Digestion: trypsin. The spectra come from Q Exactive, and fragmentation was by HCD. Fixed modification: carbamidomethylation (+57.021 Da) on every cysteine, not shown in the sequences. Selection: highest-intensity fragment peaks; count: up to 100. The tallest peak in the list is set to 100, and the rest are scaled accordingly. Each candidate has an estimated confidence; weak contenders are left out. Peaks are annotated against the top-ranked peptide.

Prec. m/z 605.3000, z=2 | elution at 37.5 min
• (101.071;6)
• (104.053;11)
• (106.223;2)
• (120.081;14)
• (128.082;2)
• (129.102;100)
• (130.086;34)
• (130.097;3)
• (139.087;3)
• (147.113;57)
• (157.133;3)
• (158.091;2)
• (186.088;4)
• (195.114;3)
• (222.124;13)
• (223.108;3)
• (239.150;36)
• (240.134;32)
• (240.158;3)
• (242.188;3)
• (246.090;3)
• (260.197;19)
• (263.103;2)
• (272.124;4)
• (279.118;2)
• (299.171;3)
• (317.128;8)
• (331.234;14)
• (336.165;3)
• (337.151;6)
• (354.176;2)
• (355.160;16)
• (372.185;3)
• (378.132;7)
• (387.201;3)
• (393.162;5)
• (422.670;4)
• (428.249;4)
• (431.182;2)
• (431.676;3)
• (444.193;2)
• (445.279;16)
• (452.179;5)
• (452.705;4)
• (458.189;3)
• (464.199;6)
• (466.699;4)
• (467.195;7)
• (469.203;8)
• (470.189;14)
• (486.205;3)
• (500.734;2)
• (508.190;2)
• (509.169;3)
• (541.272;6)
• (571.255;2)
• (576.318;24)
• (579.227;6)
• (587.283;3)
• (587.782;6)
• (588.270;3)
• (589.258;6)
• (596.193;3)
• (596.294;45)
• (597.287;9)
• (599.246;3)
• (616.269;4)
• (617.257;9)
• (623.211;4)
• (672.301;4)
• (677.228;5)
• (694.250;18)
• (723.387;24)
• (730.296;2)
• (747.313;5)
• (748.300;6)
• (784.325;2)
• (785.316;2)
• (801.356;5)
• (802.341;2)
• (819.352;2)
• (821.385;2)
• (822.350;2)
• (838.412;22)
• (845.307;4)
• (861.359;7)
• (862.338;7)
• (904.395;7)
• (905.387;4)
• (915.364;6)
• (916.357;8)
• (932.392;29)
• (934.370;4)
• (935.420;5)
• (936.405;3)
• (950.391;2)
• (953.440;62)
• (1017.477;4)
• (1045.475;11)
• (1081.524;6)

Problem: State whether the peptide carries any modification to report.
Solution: No modification to report.

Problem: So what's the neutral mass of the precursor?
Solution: The expression (m/z − 1.00728) × 2 evaluates to 1208.585 Da.

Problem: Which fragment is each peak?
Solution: 147.113 y1 +K, 260.197 y2 +I, 331.234 y3 +A, 445.279 y4 +N, 576.318 y5 +M, 723.387 y6 +F, 838.412 y7 +D, 953.440 y8 +D, 541.272 y9²⁺ +K, 372.185 b3 +QKD, 129.102 y1-H2O, 130.086 y1-NH3, 242.188 y2-H2O, 428.249 y4-NH3, 821.385 y7-NH3, 935.420 y8-H2O, 936.405 y8-NH3, 239.150 b2-H2O, 240.134 b2-NH3, 354.176 b3-H2O, 355.160 b3-NH3, 469.203 b4-H2O, 470.189 b4-NH3, 616.269 b5-H2O, 617.257 b5-NH3, 747.313 b6-H2O, 748.300 b6-NH3, 861.359 b7-H2O, 862.338 b7-NH3, 431.182 b7-H2O²⁺, 431.676 b7-NH3²⁺, 932.392 b8-H2O, 466.699 b8-H2O²⁺, 467.195 b8-NH3²⁺, 1045.475 b9-H2O, 101.071 a1, 596.294 precursor-H2O²⁺, 158.091 int NA-CO, 186.088 int NA, 246.090 int MN, 263.103 int DF, 279.118 int FM, 299.171 int NAI, 317.128 int MNA, 378.132 int DDF, 393.162 int FMN, 464.199 int FMNA, 508.190 int DFMN, 509.169 int DDFM, 104.053 immonium M, 120.081 immonium F

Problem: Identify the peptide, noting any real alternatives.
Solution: QKDDFMNAIK
Probability correct: 99%
Runners-up: none found

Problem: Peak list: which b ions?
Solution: b3.

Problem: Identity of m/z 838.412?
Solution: The identity of the m/z 838.412 peak is y7: the last 7 residues (DFMNAIK), charge 1+.

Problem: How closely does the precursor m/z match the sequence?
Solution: Error in ppm: -0.4 (calculated m/z 605.3003).